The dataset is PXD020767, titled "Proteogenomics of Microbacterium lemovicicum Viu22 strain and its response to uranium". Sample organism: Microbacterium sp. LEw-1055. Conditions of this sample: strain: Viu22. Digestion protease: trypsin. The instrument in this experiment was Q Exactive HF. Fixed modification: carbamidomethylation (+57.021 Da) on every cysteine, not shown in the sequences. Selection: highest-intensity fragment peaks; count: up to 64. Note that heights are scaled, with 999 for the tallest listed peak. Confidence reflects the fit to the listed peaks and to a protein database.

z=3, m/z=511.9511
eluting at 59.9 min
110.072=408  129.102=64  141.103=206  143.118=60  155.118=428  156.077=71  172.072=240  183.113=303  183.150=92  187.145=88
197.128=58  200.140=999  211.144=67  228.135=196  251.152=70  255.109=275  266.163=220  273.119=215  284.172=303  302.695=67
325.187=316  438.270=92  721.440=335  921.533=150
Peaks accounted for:
a2: 200.140
H immonium: 110.072
y6: 721.440
int. PLN: 325.187
y2: 284.172
int. GNT-H2O: 255.109
int. GN: 172.072
y2-H2O: 266.163
int. GNT: 273.119
b2: 228.135
y8: 921.533
int. PLNI: 438.270
int. PL-CO: 183.150
int. IH: 251.152
int. PL: 211.144
y1-H2O: 129.102
Proposed peptide: NIGNTIAEPLNIHK [fairly confident]
Modified residues: none
Molecular formula: C67H112N20O21
Calculated mass: 1532.8311 Da
Bond coverage: 4 of 13
Precursor neutral mass: 1532.831 Da
Residues whose order the peaks leave open: N1-I2, G3-I6, A7-E8, P9-I12, H13-K14